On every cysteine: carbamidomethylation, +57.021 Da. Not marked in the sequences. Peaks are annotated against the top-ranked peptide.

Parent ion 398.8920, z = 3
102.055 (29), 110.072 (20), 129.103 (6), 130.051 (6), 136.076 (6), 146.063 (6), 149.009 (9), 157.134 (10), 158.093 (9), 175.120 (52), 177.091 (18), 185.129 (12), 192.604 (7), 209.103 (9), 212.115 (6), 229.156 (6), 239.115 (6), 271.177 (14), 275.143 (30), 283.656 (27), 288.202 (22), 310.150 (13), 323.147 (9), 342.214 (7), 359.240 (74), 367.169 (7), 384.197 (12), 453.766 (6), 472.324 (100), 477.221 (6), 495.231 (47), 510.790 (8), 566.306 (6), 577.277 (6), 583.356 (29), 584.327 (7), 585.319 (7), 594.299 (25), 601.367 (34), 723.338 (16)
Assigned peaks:
175.120 → y1
288.202 → y2
359.240 → y3
472.324 → y4
601.367 → y5
310.150 → b3
367.169 → b4
495.231 → b5
594.299 → b6
723.338 → b7
158.093 → y1-NH3
271.177 → y2-NH3
342.214 → y3-NH3
583.356 → y5-H2O
477.221 → b5-H2O
239.115 → b5-H2O^2
577.277 → b6-NH3
566.306 → a6
157.134 → int. LA-CO
185.129 → int. LA
209.103 → int. AH
323.147 → int. HGQ
102.055 → imm. E
110.072 → imm. H
Call: TAHGQVELALR (high)
PTMs: none
Elemental formula: C51H87N17O16
Monoisotopic mass: 1193.6517 Da
Backbone bonds with an ion: 8 of 10
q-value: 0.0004
Measured neutral mass: 1193.654 Da
Stretches of unproven order: T1-H3

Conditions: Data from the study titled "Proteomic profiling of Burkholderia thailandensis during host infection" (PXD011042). Species listed for the study: Homo sapiens and Burkholderia thailandensis. The study applies BONCAT labelling (azidonorleucine incorporated through an engineered methionyl-tRNA synthetase, then biotin click chemistry and streptavidin enrichment) to Burkholderia thailandensis. It profiles the bacterial proteome during infection of A549 human lung epithelial cells and compares it with bacterial monoculture in LB. Input lysates and enriched eluates were analysed, with three biological replicates per condition for the quantitative comparison. Conditions of this sample: extract: total lysate (input); fraction: gel band 10. For digestion, trypsin was used. Instrument = Q Exactive.